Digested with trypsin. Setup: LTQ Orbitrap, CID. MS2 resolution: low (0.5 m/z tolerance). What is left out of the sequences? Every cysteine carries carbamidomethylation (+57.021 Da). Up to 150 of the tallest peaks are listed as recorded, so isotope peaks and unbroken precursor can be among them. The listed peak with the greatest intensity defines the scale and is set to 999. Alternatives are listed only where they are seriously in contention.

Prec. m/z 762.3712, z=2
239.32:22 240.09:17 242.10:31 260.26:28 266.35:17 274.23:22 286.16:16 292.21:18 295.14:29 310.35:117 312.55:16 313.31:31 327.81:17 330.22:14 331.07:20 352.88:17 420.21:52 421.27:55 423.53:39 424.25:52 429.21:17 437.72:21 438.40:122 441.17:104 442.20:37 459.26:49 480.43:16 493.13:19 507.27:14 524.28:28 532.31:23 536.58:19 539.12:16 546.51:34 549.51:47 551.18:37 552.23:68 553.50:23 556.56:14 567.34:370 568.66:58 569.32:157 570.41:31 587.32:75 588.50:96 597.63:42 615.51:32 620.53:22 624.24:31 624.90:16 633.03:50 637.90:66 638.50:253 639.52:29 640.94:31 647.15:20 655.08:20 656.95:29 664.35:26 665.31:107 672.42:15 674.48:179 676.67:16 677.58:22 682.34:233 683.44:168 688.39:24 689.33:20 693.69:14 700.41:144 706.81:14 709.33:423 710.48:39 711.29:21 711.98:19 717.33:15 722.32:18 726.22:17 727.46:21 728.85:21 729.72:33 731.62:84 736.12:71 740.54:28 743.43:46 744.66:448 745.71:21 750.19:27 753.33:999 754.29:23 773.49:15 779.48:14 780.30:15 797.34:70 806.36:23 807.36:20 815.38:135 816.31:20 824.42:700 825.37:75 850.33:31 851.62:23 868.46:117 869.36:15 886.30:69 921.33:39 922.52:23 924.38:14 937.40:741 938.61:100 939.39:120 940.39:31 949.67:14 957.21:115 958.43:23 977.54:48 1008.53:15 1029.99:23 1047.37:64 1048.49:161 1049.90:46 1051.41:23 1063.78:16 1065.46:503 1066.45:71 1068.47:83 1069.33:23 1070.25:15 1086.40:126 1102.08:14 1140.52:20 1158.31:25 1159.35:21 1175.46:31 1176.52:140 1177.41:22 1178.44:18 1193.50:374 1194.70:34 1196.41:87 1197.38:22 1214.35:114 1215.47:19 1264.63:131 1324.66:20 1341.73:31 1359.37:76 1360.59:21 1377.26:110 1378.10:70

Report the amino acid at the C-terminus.
Lysine, K.

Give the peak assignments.
242.10 = b(3)-18, 260.26 = b(3), 310.35 = y(2), 331.07 = b(4), 420.21 = y(3)-18, 421.27 = y(3)-17, 438.40 = y(3), 441.17 = b(5)-18, 459.26 = b(5), 567.34 = y(4), 569.32 = b(6)-18, 587.32 = b(6), 588.50 = y(10)-18^2, 638.50 = y(5), 639.52 = y(5) isotope, 674.48 = y(12)-18^2, 682.34 = b(7)-18, 700.41 = b(7), 709.33 = y(6), 710.48 = y(6) isotope, 753.33 = p-18^2, 797.34 = b(8)-18, 806.36 = y(7)-18, 815.38 = b(8), 816.31 = b(8) isotope, 824.42 = y(7), 825.37 = y(7) isotope, 868.46 = b(9)-18, 886.30 = b(9), 937.40 = y(8), 939.39 = b(10)-18, 957.21 = b(10), 1048.49 = y(9)-17, 1065.46 = y(9), 1066.45 = y(9) isotope, 1068.47 = b(11)-18, 1086.40 = b(11), 1176.52 = y(10)-17, 1177.41 = y(10)-17 isotope, 1193.50 = y(10), 1196.41 = b(12)-18, 1197.38 = b(12)-18 isotope, 1214.35 = b(12), 1215.47 = b(12) isotope, 1264.63 = y(11)

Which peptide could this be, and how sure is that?
TGTAQQLDAAEQYK [secure, 99%]

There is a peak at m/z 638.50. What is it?
mz=638.50; ion=y(5); description=the last 5 residues (AEQYK), charge 1+

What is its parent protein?
Endo-1,4-beta-xylanase A (xynA1_6, A0A136WIQ2, Anaerotignum neopropionicum), residues 81 to 94.

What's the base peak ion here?
The ion observed at m/z 753.33 is p-18^2. It represents the whole peptide after loss of water.